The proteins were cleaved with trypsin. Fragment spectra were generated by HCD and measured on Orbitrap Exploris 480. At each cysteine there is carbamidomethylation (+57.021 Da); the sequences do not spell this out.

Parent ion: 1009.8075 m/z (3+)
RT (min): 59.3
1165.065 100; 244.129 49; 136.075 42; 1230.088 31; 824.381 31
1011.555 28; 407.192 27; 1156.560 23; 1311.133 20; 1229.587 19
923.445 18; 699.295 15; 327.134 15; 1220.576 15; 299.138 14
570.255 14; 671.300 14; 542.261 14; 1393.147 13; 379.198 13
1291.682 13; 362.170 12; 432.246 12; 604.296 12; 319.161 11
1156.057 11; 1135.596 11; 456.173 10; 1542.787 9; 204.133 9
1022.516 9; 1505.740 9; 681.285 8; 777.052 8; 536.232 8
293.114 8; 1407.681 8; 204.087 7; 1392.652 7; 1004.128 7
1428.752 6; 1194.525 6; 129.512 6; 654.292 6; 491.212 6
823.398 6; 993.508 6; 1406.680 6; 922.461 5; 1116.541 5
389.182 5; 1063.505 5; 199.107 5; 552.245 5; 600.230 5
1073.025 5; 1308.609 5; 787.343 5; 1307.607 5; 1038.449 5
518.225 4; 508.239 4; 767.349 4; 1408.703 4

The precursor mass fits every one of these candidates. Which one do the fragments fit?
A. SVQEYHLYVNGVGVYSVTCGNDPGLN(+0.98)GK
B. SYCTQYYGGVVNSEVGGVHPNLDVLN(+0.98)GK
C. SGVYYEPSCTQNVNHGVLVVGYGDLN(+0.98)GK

Result: C, SGVYYEPSCTQNVNHGVLVVGYGDLN(+0.98)GK. Looking at matched b and y ions, we get 3 for A, 3 for B and 22 for C.

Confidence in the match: 99%
Annotation: imm. Y 136.075; y(2) 204.133; b(3) 244.129; internal YE 293.114; internal YY-CO 299.138; y(3) 319.161; internal YY 327.134; a(4) 379.198; b(4)-H2O 389.182; b(4) 407.192; y(4) 432.246; internal YYE 456.173; a(5) 542.261; b(5)-H2O 552.245; b(5) 570.255; y(6) 604.296; a(6) 671.300; b(6)-H2O 681.285; b(6) 699.295; y(7) 767.349; y(8) 824.381; y(9) 923.445; parent-NH3+++ 1004.128; y(10) 1022.516; y(20)++ 1073.025; y(21)++ 1116.541; y(11) 1135.596; y(22)-H2O++ 1156.057; y(22)-NH3++ 1156.560; y(22)++ 1165.065; y(23)-H2O++ 1220.576; y(23)++ 1229.587; y(23)++ M+1 1230.088; y(13) 1291.682; y(24)++ 1311.133; y(25)++ 1392.652; y(25)++ M+1 1393.147; y(14) 1428.752; y(15) 1542.787